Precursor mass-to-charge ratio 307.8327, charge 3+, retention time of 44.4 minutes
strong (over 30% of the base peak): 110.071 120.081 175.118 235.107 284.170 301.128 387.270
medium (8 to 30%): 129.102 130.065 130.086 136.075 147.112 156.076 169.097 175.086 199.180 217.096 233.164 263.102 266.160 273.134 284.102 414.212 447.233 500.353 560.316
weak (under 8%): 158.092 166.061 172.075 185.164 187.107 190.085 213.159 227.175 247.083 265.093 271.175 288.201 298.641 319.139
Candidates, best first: {"VDFIYHK": 0.99}
Elemental formula: C45H64N10O11
Theoretical neutral mass: 920.4756 Da
Error: +0.7 ppm
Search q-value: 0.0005
Order not shown by the fragments: V1-F3
What each peak is: {"110.071": "immonium H", "120.081": "immonium F", "129.102": "y1-H2O", "130.086": "y1-NH3", "136.075": "immonium Y", "147.112": "y1", "187.107": "a2", "266.160": "y2-H2O", "284.170": "y2", "414.212": "internal-IYH", "447.233": "y3", "560.316": "y4"}

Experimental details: Digestion protease: trypsin. Which instrument and fragmentation? Q Exactive and HCD.